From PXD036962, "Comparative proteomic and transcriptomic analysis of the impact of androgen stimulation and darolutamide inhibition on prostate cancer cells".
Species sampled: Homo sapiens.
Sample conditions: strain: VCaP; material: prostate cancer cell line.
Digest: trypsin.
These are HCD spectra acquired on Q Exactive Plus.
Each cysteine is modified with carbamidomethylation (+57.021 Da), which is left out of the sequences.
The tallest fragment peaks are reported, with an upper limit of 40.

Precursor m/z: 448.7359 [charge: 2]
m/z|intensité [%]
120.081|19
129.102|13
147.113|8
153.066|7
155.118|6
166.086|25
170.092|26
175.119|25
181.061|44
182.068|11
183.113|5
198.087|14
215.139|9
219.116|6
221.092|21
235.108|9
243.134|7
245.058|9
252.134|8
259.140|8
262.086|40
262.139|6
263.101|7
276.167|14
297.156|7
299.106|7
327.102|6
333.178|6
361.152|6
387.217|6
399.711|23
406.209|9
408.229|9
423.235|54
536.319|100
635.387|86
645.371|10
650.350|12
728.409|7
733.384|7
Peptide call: NM[+15.9949]VLFTR 99%
Chemical formula: C39H65N11O11S
Matched intensity: 56%
Cleavages seen: 5 of 6
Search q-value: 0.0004
Explained peaks: 536.32 is y4+ | 635.39 is y5+ | 423.24 is y3+ | 262.09 is b2+ | 175.12 is y1+ | 120.08 is Imm-F | 276.17 is y2+ | 198.09 is b2-CH4SO+ | 406.21 is y3-NH3+ | 245.06 is b2-NH3+ | 259.14 is y2-NH3+ | 297.16 is b3-CH4SO+ | 361.15 is b3+